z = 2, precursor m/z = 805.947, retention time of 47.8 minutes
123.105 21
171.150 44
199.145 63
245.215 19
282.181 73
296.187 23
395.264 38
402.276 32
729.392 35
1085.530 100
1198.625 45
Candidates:
  VVTIIGNANPDDKVR [0.90]
Elemental formula: C69H119N21O23
Calculated monoisotopic mass: 1609.8788 Da
Matched intensity: 81%
Cleavages seen: 4 of 14
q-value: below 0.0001
Observed mass: 1609.879 Da
Peak annotations: 1085.530 [y10], 282.181 [b3-H2O], 199.145 [b2], 1198.625 [y11], 171.150 [a2], 395.264 [b4-H2O], 729.392 [y6]

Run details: Organisms in this study: Streptococcus pneumoniae TIGR4 and Streptococcus pneumoniae D39. Conditions of this sample: strain: TIGR4; genotype: wild type; material: cell lysate; extract: size-exclusion fractions 4-5, >10 kDa, SDS-PAGE band. Enzyme: trypsin. Instrument: Q Exactive HF.